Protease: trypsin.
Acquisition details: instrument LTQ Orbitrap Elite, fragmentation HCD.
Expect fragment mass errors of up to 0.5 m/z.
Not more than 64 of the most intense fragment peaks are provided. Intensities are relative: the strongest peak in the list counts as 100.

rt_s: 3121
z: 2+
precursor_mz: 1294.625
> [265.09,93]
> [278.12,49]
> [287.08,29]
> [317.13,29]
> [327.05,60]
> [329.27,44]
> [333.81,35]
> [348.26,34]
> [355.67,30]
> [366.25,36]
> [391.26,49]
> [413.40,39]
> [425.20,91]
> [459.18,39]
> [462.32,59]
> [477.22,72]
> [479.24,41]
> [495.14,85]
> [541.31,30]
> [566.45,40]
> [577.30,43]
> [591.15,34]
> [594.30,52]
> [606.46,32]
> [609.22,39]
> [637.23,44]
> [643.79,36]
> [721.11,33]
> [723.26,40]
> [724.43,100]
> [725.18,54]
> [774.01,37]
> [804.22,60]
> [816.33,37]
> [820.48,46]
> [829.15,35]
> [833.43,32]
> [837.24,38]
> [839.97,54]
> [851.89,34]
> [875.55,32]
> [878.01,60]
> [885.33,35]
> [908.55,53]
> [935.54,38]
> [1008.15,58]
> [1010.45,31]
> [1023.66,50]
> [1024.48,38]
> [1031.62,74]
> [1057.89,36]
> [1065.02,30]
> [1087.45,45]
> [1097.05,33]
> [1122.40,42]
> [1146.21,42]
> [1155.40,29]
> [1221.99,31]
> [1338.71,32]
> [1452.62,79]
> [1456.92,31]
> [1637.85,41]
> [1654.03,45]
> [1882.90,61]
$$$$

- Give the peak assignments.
  265.09 -> b(2), 278.12 -> y(2), 348.26 -> b(3)-H2O, 366.25 -> b(3), 391.26 -> y(3), 462.32 -> y(4), 477.22 -> b(4)-H2O, 495.14 -> b(4), 594.30 -> b(5), 609.22 -> y(5), 724.43 -> y(6), 837.24 -> y(7), 908.55 -> y(8), 935.54 -> b(8), 1023.66 -> y(9), 1024.48 -> y(9) 13C, 1031.62 -> b(9)-H2O, 1122.40 -> y(10), 1452.62 -> y(13), 1654.03 -> y(15)

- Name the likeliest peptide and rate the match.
  TYTEVLDLNSDNTVDAIDFAIMK (confidence 99%)

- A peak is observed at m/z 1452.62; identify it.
  m/z 1452.62 is due to y(13), that is, the last 13 residues (DNTVDAIDFAIMK), charge 1+.